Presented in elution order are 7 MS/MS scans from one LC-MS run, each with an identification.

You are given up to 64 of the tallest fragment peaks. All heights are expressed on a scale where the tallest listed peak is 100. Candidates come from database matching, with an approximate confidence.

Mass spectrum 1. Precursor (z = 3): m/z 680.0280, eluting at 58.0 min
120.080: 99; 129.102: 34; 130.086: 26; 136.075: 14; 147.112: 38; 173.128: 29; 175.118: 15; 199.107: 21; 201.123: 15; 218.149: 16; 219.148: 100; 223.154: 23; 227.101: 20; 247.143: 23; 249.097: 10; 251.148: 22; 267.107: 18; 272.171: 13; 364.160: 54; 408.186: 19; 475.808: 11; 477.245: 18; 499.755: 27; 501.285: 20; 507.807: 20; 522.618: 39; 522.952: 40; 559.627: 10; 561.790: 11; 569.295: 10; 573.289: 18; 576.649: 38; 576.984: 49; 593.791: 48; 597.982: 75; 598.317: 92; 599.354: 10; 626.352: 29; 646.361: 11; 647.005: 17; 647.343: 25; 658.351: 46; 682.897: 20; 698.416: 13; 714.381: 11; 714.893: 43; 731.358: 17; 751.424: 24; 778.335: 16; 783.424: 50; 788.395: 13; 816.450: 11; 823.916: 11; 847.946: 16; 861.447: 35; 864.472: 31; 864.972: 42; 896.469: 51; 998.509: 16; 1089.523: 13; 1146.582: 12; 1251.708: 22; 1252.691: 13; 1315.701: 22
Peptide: VFPEHIGEDVLRPAM[Oxidation]LAK (prob. 0.99)
Modified residues: oxidation on M15
Calculated monoisotopic mass: 2037.0717 Da
Fragment annotation: 147.112: y1, 218.149: y2, 646.361: y6, 507.807: y9^2, 1315.701: y12, 658.351: y12^2, 714.893: y13^2, 783.424: y14^2, 847.946: y15^2, 896.469: y16^2, 597.982: y16^3, 647.005: y17^3, 247.143: b2, 129.102: y1-H2O, 130.086: y1-NH3, 201.123: y2-NH3, 475.808: y9-CH4SO^2, 1251.708: y12-CH4SO, 626.352: y12-CH4SO^2, 682.897: y13-CH4SO^2, 751.424: y14-CH4SO^2, 864.472: y16-CH4SO^2, 219.148: a2, 364.160: int. PEH, 477.245: int. PEHI, 120.080: immonium F, 598.317: y16^3 13C, 647.343: y17^3 13C, 864.972: y16-CH4SO^2 13C

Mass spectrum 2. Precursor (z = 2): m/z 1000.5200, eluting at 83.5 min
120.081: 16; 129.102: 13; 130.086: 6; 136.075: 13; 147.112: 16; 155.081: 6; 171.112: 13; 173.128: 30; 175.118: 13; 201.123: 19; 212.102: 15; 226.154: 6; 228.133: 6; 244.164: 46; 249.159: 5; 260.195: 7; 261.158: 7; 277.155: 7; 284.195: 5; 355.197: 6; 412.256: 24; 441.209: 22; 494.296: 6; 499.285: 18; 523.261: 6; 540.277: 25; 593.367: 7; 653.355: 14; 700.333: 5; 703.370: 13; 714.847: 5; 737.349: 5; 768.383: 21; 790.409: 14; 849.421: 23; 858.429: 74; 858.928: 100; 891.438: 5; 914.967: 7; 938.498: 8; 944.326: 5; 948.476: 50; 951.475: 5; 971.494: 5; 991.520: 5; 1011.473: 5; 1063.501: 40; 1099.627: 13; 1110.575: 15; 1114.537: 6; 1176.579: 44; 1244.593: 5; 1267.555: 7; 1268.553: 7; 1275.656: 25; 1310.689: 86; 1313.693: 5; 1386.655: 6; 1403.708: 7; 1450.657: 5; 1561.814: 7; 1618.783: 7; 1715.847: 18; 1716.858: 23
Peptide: GLLPGGTQVLDGTSGFSPAPK at M+1 (prob. 0.90)
Modified residues: none
Calculated monoisotopic mass: 1998.0422 Da
Fragment annotation: 147.112: y1, 244.164: y2, 412.256: y4, 499.285: y5, 703.370: y7, 790.409: y8, 891.438: y9, 948.476: y10, 1063.501: y11, 1176.579: y12, 1275.656: y13, 1403.708: y14, 1618.783: y17, 1715.847: y18, 858.429: y18^2, 914.967: y19^2, 171.112: b2, 284.195: b3, 129.102: y1-H2O, 130.086: y1-NH3, 226.154: y2-H2O, 849.421: y18-H2O^2, 991.520: parent-NH3^2, 155.081: int. PG, 212.102: int. PGG, 228.133: int. QV, 441.209: int. PGGTQ, 540.277: int. PGGTQV, 120.081: immonium F, 858.928: y18^2 13C, 1716.858: y18 13C

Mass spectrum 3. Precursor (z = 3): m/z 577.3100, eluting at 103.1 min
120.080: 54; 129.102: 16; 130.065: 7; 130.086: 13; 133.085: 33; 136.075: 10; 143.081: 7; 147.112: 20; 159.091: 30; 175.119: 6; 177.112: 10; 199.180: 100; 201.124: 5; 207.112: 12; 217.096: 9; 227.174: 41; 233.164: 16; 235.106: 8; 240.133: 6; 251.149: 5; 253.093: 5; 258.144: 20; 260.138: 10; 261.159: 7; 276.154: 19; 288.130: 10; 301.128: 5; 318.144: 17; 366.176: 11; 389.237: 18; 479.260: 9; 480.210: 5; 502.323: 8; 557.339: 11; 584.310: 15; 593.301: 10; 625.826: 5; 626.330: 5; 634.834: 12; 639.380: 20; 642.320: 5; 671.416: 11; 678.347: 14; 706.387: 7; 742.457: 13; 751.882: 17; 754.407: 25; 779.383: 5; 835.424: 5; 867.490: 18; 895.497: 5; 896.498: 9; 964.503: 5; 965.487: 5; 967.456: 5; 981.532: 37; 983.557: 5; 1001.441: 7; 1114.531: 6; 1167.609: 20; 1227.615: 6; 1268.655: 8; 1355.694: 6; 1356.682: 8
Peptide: ILFSTWNLDHIIEK at M+1 (prob. 0.90)
Modified residues: none
Calculated monoisotopic mass: 1727.9247 Da
Fragment annotation: 147.112: y1, 276.154: y2, 389.237: y3, 502.323: y4, 639.380: y5, 754.407: y6, 867.490: y7, 981.532: y8, 1167.609: y9, 584.310: y9^2, 1268.655: y10, 634.834: y10^2, 1355.694: y11, 678.347: y11^2, 751.882: y12^2, 227.174: b2, 1227.615: b10, 129.102: y1-H2O, 130.086: y1-NH3, 258.144: y2-H2O, 964.503: y8-NH3, 625.826: y10-H2O^2, 199.180: a2, 207.112: int. FS-CO, 217.096: int. FS-H2O, 233.164: int. LF-CO, 235.106: int. FS, 251.149: int. HI, 253.093: int. DH, 260.138: int. TW-CO, 261.159: int. LF, 288.130: int. TW, 301.128: int. WN, 366.176: int. LDH, 479.260: int. LDHI, 120.080: immonium F, 159.091: immonium W, 626.330: y10-H2O^2 13C

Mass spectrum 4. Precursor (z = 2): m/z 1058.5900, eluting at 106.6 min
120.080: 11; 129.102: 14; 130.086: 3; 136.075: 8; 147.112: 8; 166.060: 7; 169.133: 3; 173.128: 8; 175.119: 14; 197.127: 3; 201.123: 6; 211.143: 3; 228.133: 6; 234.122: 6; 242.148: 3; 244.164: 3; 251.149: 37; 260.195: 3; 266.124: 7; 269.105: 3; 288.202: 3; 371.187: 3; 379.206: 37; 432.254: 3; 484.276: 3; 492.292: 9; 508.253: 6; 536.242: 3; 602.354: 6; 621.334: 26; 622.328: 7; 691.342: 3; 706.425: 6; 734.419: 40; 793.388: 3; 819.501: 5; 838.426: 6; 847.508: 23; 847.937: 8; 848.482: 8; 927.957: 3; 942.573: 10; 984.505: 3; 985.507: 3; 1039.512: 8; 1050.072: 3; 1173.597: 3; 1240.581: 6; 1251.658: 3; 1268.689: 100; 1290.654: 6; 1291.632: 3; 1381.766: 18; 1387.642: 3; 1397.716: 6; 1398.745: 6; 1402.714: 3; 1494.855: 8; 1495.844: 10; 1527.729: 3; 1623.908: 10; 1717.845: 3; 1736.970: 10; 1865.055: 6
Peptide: IHQIELIPNDQLVAVISGR at M+1 (prob. 0.90)
Modified residues: none
Calculated monoisotopic mass: 2114.1848 Da
Fragment annotation: 175.119: y1, 432.254: y4, 602.354: y6, 942.573: y9, 1268.689: y12, 1381.766: y13, 1494.855: y14, 1623.908: y15, 1736.970: y16, 1865.055: y17, 251.149: b2, 379.206: b3, 492.292: b4, 621.334: b5, 734.419: b6, 847.508: b7, 1251.658: y12-NH3, 1397.716: b12-NH3, 1495.844: b13-H2O, 706.425: a6, 819.501: a7, 173.128: int. IS-CO, 201.123: int. IS, 211.143: int. IP, 242.148: int. QI, 266.124: int. HQ, 484.276: int. QIEL, 508.253: int. HQIE

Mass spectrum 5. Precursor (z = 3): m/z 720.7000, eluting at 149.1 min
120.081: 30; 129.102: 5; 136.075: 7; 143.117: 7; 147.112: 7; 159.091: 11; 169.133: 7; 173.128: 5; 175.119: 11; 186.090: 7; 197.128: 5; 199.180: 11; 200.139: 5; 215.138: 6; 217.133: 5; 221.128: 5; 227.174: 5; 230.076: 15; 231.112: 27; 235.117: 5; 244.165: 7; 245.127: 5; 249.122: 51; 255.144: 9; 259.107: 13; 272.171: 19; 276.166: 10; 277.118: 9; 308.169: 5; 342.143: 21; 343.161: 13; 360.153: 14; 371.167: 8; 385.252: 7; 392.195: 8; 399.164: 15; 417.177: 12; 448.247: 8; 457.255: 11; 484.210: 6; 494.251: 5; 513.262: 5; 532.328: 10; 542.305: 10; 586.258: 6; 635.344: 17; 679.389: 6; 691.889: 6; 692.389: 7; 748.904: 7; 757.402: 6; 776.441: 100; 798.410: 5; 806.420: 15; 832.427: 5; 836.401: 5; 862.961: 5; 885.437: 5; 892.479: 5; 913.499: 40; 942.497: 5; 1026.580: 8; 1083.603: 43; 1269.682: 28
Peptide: EFTGIDNLWGIHPFFIPR at M+1 (prob. 0.90)
Modified residues: none
Calculated monoisotopic mass: 2158.1000 Da
Fragment annotation: 175.119: y1, 272.171: y2, 385.252: y3, 532.328: y4, 679.389: y5, 776.441: y6, 913.499: y7, 457.255: y7^2, 1026.580: y8, 1083.603: y9, 542.305: y9^2, 1269.682: y10, 635.344: y10^2, 691.889: y11^2, 748.904: y12^2, 806.420: y13^2, 862.961: y14^2, 277.118: b2, 255.144: y2-NH3, 259.107: b2-H2O, 360.153: b3-H2O, 417.177: b4-H2O, 249.122: a2, 217.133: int. PF-CO, 230.076: int. DN, 235.117: int. HP, 245.127: int. PF, 308.169: int. GIH, 343.161: int. IDN, 392.195: int. PFF, 494.251: int. WGIH, 120.081: immonium F, 159.091: immonium W, 692.389: y11^2 13C

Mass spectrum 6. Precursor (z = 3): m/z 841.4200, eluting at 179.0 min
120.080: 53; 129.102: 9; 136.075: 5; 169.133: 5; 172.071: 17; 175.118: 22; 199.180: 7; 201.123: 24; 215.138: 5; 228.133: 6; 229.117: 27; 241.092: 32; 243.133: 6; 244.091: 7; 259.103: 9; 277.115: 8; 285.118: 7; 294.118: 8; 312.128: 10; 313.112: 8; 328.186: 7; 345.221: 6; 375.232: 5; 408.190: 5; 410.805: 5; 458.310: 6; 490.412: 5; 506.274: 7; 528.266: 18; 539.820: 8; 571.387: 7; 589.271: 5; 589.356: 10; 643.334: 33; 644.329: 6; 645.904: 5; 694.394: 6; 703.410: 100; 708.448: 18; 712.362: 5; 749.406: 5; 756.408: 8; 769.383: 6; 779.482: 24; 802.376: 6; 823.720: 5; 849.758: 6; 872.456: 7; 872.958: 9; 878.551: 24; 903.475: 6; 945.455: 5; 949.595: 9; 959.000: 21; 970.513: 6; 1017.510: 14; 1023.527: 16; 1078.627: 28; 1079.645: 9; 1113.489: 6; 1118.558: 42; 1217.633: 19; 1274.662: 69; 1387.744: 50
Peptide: GNSAFETAENILGVTNFIHMLSR at M+1 (prob. 0.85); none of these (prob. 0.15)
Modified residues: none
Calculated monoisotopic mass: 2520.2431 Da
Fragment annotation: 175.118: y1, 375.232: y3, 506.274: y4, 643.334: y5, 756.408: y6, 903.475: y7, 1017.510: y8, 1118.558: y9, 1217.633: y10, 1274.662: y11, 1387.744: y12, 872.456: y15^2, 172.071: b2, 259.103: b3, 241.092: b3-H2O, 312.128: b4-H2O, 313.112: b4-NH3, 201.123: int. VT, 228.133: int. NI, 244.091: int. EN, 277.115: int. FE, 120.080: immonium F, 872.958: y15^2 13C

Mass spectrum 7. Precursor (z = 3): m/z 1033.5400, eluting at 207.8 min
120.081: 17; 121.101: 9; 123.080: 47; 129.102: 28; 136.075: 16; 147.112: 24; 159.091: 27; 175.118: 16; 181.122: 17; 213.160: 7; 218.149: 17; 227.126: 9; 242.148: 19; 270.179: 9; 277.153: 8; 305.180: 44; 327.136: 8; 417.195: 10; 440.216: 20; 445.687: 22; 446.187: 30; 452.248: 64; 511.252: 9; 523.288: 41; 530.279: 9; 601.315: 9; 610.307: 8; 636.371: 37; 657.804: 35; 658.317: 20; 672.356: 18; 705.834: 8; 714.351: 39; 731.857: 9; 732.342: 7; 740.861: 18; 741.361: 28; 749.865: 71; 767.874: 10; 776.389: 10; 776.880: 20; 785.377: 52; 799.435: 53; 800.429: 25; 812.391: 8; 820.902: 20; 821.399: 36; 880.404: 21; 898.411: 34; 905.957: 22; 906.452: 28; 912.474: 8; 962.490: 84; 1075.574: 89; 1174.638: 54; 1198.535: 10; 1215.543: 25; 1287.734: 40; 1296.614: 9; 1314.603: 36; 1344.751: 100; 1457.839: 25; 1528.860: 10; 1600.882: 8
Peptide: GTWNGPWVSTEVLAAAIGLVIYYLAFSAK at M+1 (prob. 0.90)
Modified residues: none
Calculated monoisotopic mass: 3096.6324 Da
Fragment annotation: 147.112: y1, 218.149: y2, 305.180: y3, 452.248: y4, 523.288: y5, 636.371: y6, 799.435: y7, 962.490: y8, 1075.574: y9, 1174.638: y10, 1287.734: y11, 1344.751: y12, 1457.839: y13, 1528.860: y14, 898.411: b8, 1215.543: b11, 1314.603: b12, 129.102: y1-H2O, 880.404: b8-H2O, 1198.535: b11-NH3, 1296.614: b12-H2O, 213.160: int. VL, 242.148: int. AIG, 270.179: int. GLV, 277.153: int. IY, 417.195: int. VSTE, 440.216: int. IYY, 511.252: int. YYLA, 120.081: immonium F, 136.075: immonium Y, 159.091: immonium W

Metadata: The material is from Homo sapiens. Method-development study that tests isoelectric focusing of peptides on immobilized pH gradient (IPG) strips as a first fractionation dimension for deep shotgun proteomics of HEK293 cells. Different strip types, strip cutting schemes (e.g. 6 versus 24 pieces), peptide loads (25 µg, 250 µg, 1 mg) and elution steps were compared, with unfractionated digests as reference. Protease: trypsin. Fragmentation = HCD.